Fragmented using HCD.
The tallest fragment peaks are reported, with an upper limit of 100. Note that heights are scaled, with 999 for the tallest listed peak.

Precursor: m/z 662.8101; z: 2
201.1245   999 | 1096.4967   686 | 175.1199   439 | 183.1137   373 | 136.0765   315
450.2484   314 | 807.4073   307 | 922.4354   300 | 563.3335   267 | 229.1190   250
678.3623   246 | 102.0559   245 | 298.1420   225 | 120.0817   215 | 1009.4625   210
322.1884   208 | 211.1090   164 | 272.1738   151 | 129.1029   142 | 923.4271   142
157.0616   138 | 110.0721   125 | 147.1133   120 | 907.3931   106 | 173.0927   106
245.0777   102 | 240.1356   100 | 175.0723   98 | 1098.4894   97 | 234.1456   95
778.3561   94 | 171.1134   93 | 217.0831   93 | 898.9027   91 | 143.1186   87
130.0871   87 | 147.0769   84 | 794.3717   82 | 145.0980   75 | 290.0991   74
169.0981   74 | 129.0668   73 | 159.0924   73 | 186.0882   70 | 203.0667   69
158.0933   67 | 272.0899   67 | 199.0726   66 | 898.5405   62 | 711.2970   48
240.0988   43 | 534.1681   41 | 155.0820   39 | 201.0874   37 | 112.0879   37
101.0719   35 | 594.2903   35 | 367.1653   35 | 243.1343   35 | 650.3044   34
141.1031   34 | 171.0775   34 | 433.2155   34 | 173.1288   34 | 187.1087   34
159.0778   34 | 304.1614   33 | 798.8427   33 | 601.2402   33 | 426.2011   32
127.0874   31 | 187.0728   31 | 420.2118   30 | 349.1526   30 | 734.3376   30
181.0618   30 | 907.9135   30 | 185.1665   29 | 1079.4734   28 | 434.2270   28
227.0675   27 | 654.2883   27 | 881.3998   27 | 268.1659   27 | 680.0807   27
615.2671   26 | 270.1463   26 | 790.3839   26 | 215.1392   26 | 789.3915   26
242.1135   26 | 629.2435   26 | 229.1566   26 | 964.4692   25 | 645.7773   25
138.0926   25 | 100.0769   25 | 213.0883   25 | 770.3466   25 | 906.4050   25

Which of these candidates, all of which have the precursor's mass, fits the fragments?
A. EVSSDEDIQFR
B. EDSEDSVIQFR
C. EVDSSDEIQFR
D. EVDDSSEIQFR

The answer is EVSSDEDIQFR, option A. For the b and y ions, the match counts are 10 for A, 5 for B, 7 for C and 6 for D.

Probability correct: 0.99
Fragment assignments: a2 (201.12) | y9 (1096.50) | y1 (175.12) | y3 (450.25) | y6 (807.41) | y7 (922.44) | y4 (563.33) | b2 (229.12) | y5 (678.36) | a1 (102.06) | b3-H2O (298.14) | imm F (120.08) | y8 (1009.46) | y2 (322.19) | b2-H2O (211.11) | int. SS-H2O (157.06) | int. DE (245.08) | int. SS (175.07) | int. DE-CO (217.08) | int. SS-CO (147.08) | int. SSD (290.10) | int. VS-H2O (169.10) | int. SD (203.07) | y1-NH3 (158.09) | int. SSD-H2O (272.09) | imm R-NH3 (112.09) | imm Q (101.07) | y3-NH3 (433.22) | int. VS (187.11) | y9-NH3 (1079.47) | int. DE-H2O (227.07) | parent-NH3(2+) (654.29) | y6-NH3 (790.38) | y6-H2O (789.39) | b6-H2O (629.24)